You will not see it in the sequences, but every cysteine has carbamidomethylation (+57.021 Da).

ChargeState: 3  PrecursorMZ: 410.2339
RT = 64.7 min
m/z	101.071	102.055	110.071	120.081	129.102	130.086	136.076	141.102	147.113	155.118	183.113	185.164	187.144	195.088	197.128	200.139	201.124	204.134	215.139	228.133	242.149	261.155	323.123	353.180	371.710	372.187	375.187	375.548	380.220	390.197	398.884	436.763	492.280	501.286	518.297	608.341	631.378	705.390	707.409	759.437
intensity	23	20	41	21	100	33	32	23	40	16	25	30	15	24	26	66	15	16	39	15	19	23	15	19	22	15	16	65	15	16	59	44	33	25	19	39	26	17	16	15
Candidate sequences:
1. NLELQLKENK 99%
Calculated monoisotopic mass: 1227.6823 Da
Matched intensity: 48%
Bonds covered: 8 of 9
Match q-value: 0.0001
Protein match: CAP-Gly domain-containing linker protein 1 (CLIP1, P30622)
Protein's organism: Homo sapiens
Assignments: 101.071 immonium Q, 102.055 immonium E, 129.102 y1-H2O, 130.086 y1-NH3, 147.113 y1, 200.139 a2, 228.133 b2, 261.155 y2, 371.710 y6-NH3++, 372.187 y3-H2O, 380.220 y6++, 390.197 y3, 436.763 y7++, 492.280 y8-H2O++, 501.286 y8++, 518.297 y4, 631.378 y5, 759.437 y6

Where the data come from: The biological material was derived from Homo sapiens. Experimental condition: material: brain; extract: sarkosyl-insoluble fraction; method: label-free LC-MS/MS, Q Exactive Plus. Enzymatic digestion was performed using trypsin. Dissociation method: HCD.